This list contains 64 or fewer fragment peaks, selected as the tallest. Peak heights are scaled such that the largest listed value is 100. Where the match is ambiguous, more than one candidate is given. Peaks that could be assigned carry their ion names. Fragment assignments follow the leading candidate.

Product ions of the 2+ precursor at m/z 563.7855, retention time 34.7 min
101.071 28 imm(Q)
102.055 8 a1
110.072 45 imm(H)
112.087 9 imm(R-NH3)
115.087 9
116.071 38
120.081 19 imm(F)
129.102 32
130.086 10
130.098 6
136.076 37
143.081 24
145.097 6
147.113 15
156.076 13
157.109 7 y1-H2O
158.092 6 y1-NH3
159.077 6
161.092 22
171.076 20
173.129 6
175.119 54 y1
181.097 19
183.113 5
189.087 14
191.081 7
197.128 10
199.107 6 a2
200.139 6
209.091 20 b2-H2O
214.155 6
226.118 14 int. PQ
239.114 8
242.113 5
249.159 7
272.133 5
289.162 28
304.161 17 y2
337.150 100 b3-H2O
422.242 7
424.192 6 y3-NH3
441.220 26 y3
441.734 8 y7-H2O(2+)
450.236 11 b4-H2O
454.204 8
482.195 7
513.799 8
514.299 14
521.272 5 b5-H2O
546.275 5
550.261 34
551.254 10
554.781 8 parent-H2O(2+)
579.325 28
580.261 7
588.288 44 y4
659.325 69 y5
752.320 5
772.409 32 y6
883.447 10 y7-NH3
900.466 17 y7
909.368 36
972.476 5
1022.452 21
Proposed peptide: EPQLAFHER, very high, 99%
Precursor mass error: -0.2 ppm | Matched intensity: 50% | Protein match: Probable 26S proteasome non-ATPase regulatory subunit 3 (Rpn3, P25161) | Precursor neutral mass: 1125.556 Da | Order not shown by the fragments: E1-P2

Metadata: Material from Drosophila melanogaster was analysed. Digest: trypsin. MS/MS on Q Exactive, fragmentation by HCD.